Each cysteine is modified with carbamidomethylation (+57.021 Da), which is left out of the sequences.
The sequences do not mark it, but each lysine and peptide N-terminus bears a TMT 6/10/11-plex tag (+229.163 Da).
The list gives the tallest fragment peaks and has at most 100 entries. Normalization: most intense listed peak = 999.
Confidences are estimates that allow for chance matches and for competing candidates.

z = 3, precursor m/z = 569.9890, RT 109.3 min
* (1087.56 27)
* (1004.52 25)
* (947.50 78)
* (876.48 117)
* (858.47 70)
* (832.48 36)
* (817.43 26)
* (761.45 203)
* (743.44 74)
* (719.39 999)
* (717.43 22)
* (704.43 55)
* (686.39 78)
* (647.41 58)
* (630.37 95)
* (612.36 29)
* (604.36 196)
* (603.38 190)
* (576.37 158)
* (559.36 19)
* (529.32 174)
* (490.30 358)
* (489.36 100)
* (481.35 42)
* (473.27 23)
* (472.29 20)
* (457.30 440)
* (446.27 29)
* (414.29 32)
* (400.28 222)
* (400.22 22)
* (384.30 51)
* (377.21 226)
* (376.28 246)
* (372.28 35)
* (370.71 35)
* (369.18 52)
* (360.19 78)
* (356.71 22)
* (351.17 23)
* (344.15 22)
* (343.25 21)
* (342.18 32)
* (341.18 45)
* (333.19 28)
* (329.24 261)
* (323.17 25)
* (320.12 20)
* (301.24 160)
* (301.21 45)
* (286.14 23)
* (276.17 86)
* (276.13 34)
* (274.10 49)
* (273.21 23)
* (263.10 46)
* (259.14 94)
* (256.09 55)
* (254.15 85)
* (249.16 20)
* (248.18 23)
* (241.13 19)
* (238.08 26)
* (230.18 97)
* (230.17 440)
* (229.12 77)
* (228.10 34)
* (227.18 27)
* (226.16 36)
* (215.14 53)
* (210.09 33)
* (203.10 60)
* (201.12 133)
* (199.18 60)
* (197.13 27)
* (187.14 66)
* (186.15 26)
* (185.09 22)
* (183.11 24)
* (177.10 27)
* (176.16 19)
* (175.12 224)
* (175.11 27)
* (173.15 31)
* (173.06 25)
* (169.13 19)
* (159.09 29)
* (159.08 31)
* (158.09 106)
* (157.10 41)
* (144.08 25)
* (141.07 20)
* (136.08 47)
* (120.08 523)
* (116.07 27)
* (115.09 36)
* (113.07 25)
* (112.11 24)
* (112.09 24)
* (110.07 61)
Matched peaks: Imm-R-17 = 112.09, Imm-F = 120.08, internal GT-18 = 141.07, y1-17 = 158.09, internal GT = 159.08, internal DG = 173.06, internal TT-28 = 175.11, y1 = 175.12, internal TT-18 = 185.09, internal TL-28 = 187.14, internal TL-18 = 197.13, internal LI-28 = 199.18, internal DL-28 = 201.12, internal TT = 203.10, internal TL = 215.14, internal LI = 227.18, internal DL = 229.12, whole tag = 230.17, internal DGT-18 = 256.09, y2-17 = 259.14, internal FD = 263.10, internal DGT = 274.10, internal AGF = 276.13, y2 = 276.17, internal LDG = 286.14, a1 = 301.24, internal GFD = 320.12, b1 = 329.24, internal DLD = 344.15, y3-17 = 360.19, a2 = 372.28, y3 = 377.21, b2 = 400.28, b3 = 457.30, y4-18 = 472.29, y4-17 = 473.27, y4 = 490.30, a4 = 576.37, y5 = 603.38, b4 = 604.36, y6 = 704.43, b5 = 719.39, y7-18 = 743.44, y7 = 761.45, b6 = 832.48, y8-18 = 858.47, y8 = 876.48, b7 = 947.50, b8 = 1004.52, b9-18 = 1087.56
Likeliest peptide: VAGFDLDGTLITTR
ID confidence: 99%
PTMs: only the fixed ones
Molecular formula: C73[13C]4H127N18[15N]O24
Calculated mass: 1706.9406 Da
Precursor mass error: +2.7 ppm
Intensity explained: 74%
Cleavages seen: 13 of 13
Taxon: Homo sapiens
Neutral mass: 1706.945 Da

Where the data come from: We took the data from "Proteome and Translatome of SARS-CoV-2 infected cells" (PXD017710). Sample: Homo sapiens. Experimental condition: run type: fraction series; material: cells; fraction: 5. Protein cleavage by trypsin. Note that the data were acquired on Q Exactive HF with HCD fragmentation.